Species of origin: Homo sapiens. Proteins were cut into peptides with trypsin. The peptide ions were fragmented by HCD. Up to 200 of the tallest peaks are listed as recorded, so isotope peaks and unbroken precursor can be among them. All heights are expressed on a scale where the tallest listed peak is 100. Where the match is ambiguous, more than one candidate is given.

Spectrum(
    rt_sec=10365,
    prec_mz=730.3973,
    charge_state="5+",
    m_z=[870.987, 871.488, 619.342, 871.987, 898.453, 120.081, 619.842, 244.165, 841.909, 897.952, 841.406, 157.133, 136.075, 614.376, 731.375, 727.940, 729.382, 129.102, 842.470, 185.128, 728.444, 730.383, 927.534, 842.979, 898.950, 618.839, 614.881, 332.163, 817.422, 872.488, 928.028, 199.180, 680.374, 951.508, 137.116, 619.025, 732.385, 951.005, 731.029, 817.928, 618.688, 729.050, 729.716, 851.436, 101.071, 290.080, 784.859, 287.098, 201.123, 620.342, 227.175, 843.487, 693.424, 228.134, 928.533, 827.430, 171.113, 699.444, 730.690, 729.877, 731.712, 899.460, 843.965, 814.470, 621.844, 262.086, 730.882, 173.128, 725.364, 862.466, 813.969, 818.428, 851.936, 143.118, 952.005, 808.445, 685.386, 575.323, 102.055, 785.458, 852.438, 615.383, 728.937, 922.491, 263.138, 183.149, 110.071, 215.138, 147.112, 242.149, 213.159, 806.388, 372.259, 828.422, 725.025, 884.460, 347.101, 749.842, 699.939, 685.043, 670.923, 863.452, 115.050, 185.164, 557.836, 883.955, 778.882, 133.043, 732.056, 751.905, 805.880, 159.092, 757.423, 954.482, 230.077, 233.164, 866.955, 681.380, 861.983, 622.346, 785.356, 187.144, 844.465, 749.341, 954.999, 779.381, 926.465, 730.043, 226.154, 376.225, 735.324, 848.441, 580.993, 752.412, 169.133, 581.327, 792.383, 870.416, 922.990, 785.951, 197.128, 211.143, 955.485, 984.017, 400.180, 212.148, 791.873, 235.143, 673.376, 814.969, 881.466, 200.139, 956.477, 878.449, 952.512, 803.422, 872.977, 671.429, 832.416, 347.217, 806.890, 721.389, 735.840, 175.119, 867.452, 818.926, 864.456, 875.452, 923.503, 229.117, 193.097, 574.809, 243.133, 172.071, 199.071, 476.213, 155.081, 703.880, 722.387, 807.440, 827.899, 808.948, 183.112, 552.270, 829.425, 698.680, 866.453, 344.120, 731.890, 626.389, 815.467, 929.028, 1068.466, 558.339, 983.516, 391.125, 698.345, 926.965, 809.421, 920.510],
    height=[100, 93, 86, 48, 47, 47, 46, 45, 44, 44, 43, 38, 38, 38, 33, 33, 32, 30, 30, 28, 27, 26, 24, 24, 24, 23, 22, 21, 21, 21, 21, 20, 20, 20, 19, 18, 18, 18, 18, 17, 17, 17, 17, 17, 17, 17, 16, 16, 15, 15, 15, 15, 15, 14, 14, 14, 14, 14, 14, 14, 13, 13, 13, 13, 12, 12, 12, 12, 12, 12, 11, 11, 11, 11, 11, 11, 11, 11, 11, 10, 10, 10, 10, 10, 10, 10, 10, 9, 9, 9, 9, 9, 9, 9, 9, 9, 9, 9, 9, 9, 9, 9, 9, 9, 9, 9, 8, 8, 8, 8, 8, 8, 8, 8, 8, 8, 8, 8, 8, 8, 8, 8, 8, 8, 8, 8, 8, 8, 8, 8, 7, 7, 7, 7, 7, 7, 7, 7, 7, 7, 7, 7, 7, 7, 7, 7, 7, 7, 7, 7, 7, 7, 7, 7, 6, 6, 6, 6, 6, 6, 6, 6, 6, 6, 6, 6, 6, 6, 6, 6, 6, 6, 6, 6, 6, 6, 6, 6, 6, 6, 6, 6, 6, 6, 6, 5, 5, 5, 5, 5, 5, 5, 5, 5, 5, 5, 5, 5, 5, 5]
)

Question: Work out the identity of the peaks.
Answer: [(102.055, "imm E"), (115.050, "int GG"), (129.102, "y1-H2O"), (133.043, "imm C(cam)"), (136.075, "imm Y"), (143.118, "int LG-CO"), (147.112, "y1"), (157.133, "a2"), (171.113, "int LG"), (172.071, "int GGG"), (185.128, "b2"), (185.164, "int VL-CO"), (199.180, "int LI-CO"), (213.159, "int VL"), (215.138, "int EI-CO"), (226.154, "y2-H2O"), (227.175, "int LI"), (228.134, "int LGG"), (230.077, "int GGD"), (243.133, "int EI"), (244.165, "y2"), (262.086, "int C(cam)E-CO"), (287.098, "int GGGD"), (290.080, "int C(cam)E"), (332.163, "b3"), (372.259, "y3"), (476.213, "b5"), (557.836, "y9++"), (558.339, "y9++ isotope"), (580.993, "y17+++"), (581.327, "y17+++ isotope"), (614.376, "y10++"), (614.881, "y10++ isotope"), (615.383, "y10++ 2nd isotope"), (618.688, "y18+++"), (619.025, "y18+++ isotope"), (670.923, "y11++"), (671.429, "y11++ isotope"), (727.940, "y13++"), (728.444, "y13++ isotope"), (735.324, "b14++"), (784.859, "b15++"), (785.356, "b15++ isotope"), (785.458, "y14++"), (813.969, "y15++"), (814.470, "y15++ isotope"), (814.969, "y15++ 2nd isotope"), (815.467, "y15++ 3rd isotope"), (841.406, "b16++"), (841.909, "b16++ isotope"), (842.470, "y16++"), (842.979, "y16++ isotope"), (843.487, "y16++ 2nd isotope"), (861.983, "y17-H2O++"), (862.466, "y17-NH3++"), (870.987, "y17++"), (871.488, "y17++ isotope"), (871.987, "y17++ 2nd isotope"), (872.488, "y17++ 3rd isotope"), (897.952, "b17++"), (898.453, "b17++ isotope"), (898.950, "b17++ 2nd isotope"), (927.534, "y18++"), (928.028, "y18++ isotope"), (928.533, "y18++ 2nd isotope"), (929.028, "y18++ 3rd isotope"), (954.482, "b18++"), (1068.466, "b10")]

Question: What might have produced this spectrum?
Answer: AIM(ox)GSGKEDYTGKDVLILGGGDGGILC(cam)EIVKLKPK, 99%

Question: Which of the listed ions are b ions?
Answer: b2, b3, b5, b10, b14, b15, b16, b17 and b18.